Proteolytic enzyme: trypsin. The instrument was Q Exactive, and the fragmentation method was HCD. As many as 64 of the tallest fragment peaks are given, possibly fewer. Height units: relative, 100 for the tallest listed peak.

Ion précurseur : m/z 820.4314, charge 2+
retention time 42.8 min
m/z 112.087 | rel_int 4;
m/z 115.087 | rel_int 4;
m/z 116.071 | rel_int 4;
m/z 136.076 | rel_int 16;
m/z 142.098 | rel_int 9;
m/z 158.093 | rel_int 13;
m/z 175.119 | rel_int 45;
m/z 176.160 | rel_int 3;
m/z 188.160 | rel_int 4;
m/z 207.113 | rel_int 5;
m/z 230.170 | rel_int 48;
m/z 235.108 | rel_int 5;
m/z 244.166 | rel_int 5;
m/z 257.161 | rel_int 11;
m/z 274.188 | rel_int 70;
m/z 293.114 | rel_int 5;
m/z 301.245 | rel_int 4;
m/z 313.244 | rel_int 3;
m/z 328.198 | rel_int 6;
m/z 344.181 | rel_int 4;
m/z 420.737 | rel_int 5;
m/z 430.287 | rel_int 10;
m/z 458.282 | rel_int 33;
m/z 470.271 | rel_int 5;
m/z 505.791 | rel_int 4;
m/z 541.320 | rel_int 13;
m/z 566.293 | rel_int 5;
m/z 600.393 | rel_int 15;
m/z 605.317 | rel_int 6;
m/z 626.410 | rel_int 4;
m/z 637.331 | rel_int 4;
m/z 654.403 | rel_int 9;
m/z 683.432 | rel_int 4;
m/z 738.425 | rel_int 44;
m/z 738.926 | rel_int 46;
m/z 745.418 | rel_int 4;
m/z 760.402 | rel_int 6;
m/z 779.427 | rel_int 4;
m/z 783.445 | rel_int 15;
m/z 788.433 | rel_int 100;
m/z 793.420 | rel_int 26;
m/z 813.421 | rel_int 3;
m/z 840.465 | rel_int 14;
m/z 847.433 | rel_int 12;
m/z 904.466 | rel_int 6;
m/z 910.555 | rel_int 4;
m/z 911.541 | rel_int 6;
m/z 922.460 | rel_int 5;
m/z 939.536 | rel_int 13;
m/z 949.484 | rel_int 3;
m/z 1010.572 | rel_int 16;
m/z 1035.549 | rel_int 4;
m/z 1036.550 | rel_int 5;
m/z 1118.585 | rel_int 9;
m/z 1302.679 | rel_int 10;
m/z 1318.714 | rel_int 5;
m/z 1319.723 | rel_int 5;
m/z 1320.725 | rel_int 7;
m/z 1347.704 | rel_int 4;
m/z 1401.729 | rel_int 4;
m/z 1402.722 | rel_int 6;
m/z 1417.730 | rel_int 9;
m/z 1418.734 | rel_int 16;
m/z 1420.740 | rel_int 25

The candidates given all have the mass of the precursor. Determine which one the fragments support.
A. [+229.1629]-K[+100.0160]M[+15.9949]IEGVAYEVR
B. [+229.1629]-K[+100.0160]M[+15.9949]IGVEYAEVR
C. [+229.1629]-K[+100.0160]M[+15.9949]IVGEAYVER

The answer is [+229.1629]-K[+100.0160]M[+15.9949]IEGVAYEVR, option A.

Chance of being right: 0.90
Peak identities:
mz,ion
175.119,y1
274.188,y2
566.293,y4
637.331,y5
793.420,y7
922.460,y8
1035.549,y9
458.282,b1
605.317,b2
904.466,b5
158.093,y1-NH3
257.161,y2-NH3
1118.585,y10-CH4SO
541.320,b2-CH4SO
654.403,b3-CH4SO
783.445,b4-CH4SO
840.465,b5-CH4SO
939.536,b6-CH4SO
1010.572,b7-CH4SO
1302.679,b9-CH4SO
430.287,a1
788.433,parent-CH4SO++
112.087,imm(R-NH3)
136.076,imm(Y)
230.170,tag ion
1036.550,y9 M+1